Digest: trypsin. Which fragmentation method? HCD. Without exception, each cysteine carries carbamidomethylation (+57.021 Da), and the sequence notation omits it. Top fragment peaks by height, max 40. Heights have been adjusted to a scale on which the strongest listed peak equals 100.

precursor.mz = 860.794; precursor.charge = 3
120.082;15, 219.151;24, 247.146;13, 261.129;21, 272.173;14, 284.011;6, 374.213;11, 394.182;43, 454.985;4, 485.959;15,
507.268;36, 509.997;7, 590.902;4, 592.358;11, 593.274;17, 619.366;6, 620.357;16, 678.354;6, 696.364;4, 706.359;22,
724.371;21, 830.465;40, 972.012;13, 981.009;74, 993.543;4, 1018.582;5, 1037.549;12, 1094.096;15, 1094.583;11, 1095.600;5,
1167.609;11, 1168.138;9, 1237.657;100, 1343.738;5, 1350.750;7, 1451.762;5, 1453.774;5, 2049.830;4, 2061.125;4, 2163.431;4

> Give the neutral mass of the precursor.
The expression (m/z − 1.00728) × 3 evaluates to 2579.360 Da.

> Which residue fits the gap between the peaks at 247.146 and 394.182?
Delta = 147.036; match: methionine (M) with oxidation (residue mass 147.035).

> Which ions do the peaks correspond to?
y2 +PR = 272.173 | y5 +PLH = 619.366 | y7 +PN = 830.465 | y8 +Y = 993.543 | y10 +PF = 1237.657 | y11 +I = 1350.750 | y12 +T = 1451.762 | y17^2 = 981.009 | y18^2 +L = 1037.549 | y19^2 +L = 1094.096 | y20^2 +M(ox) = 1167.609 | b2 +FV = 247.146 | b3 +M(ox) = 394.182 | b4 +L = 507.268 | b5 +L = 620.357 | b12 = 1343.738 | y17-H2O^2 = 972.012 | a2 = 219.151 | a5 = 592.358 | M(ox)L internal = 261.129 | M(ox)LL internal = 374.213 | immonium F = 120.082

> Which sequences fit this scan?
FVM(ox)LLPSSTHTIPFYPNPLHPR
Assignment confidence: 99%
Lower-ranked matches: nothing close

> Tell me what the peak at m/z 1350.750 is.
m/z 1350.750 corresponds to y11, i.e. the last 11 residues (IPFYPNPLHPR), charge 1+.